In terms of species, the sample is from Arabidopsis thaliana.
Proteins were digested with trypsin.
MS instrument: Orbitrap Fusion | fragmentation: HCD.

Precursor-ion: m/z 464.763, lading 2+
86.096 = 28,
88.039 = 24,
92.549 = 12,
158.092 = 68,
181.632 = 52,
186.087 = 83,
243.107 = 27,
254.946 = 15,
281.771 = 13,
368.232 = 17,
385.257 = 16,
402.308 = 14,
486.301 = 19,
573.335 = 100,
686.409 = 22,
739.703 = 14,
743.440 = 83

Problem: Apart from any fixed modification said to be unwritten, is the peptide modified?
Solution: No, none to report.

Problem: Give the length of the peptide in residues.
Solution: Peptide length = 9 residues.

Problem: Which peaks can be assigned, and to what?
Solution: 385.257 is y3+, 486.301 is y4+, 573.335 is y5+, 686.409 is y6+, 743.440 is y7+, 186.087 is b2+, 243.107 is b3+, 368.232 is y3-NH3+, 158.092 is a2+, 86.096 is immonium L/I

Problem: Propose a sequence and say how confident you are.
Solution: NAGISTPLR
Conf.: very strong, 99%

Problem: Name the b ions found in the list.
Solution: b2 and b3.